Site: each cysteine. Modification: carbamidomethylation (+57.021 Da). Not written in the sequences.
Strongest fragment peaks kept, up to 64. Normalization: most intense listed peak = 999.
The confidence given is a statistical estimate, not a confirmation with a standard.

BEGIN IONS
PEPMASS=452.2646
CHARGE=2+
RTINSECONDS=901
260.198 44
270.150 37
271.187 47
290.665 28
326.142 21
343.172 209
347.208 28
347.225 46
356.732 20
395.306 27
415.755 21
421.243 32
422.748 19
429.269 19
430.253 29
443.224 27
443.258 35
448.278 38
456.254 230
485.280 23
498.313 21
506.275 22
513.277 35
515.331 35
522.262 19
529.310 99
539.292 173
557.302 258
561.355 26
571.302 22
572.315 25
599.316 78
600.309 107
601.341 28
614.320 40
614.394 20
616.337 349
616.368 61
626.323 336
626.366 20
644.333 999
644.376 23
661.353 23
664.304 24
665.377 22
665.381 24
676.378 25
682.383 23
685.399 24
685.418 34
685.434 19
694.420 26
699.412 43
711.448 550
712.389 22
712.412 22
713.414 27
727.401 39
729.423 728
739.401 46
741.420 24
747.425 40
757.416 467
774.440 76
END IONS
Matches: {"RADLTSLK": 0.99}
Theoretical neutral mass: 902.5185 Da
Bond coverage: 7 of 7
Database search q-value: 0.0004
Observed mass: 902.515 Da
Residues whose order the peaks leave open: none
Fragment matches:
- 260.198: y2
- 270.150: b5-18^2
- 326.142: b3-17
- 343.172: b3
- 347.225: y3
- 443.258: p-18^2
- 448.278: y4
- 456.254: b4
- 529.310: a5
- 539.292: b5-18
- 557.302: b5
- 561.355: y5
- 616.337: a6
- 626.323: b6-18
- 644.333: b6
- 676.378: y6
- 729.423: y7-18
- 739.401: b7-18
- 747.425: y7
- 757.416: b7

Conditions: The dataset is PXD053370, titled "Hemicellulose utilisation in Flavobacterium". The sample derives from Flavobacterium sp. F52. Cleavage enzyme: trypsin. The mass spectrometer was Orbitrap Fusion.